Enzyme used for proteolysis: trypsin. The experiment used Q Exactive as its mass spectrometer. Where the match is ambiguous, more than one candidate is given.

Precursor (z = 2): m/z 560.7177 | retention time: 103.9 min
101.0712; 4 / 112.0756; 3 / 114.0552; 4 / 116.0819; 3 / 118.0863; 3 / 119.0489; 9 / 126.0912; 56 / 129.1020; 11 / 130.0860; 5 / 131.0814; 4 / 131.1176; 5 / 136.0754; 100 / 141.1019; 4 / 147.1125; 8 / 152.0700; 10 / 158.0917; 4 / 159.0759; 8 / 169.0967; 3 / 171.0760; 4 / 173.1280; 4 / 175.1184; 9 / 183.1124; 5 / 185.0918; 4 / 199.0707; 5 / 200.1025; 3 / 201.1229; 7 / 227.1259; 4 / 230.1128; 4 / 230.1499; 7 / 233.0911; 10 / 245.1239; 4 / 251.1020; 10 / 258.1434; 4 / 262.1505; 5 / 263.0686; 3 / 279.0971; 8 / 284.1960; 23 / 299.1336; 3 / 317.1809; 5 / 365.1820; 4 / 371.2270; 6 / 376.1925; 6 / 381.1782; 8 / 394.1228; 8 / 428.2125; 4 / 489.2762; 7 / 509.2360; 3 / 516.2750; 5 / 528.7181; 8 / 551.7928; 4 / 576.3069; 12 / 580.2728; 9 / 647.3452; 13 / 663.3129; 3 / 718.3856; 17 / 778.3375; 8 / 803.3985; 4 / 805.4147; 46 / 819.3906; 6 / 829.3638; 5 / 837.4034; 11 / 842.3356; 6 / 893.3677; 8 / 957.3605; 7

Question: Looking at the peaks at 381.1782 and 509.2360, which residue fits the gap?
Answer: Observed difference: 128.0578. Matching residue: glutamine (Q). Residue mass: 128.0586.

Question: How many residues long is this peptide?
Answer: 9 residues in total.

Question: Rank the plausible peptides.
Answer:
1) YDDM[+15.9949]AQSM[+15.9949]K - 99%

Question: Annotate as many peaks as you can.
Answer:
101.07  immonium Q
129.10  y1-H2O+
130.09  y1-NH3+
136.08  immonium Y
147.11  y1+
230.15  y2-CH4SO+
251.10  a2+
279.10  b2+
317.18  y3-CH4SO+
381.18  y3+
394.12  b3+
509.24  y4+
516.28  y5-CH4SO+
528.72  parent-CH4SO++
580.27  y5+
663.31  y6-CH4SO+
778.34  y7-CH4SO+
842.34  y7+
893.37  y8-CH4SO+
957.36  y8+

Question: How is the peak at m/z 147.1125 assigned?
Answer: Ion: y1+. m/z: 147.1125. Corresponds to the last residue (K), charge 1+.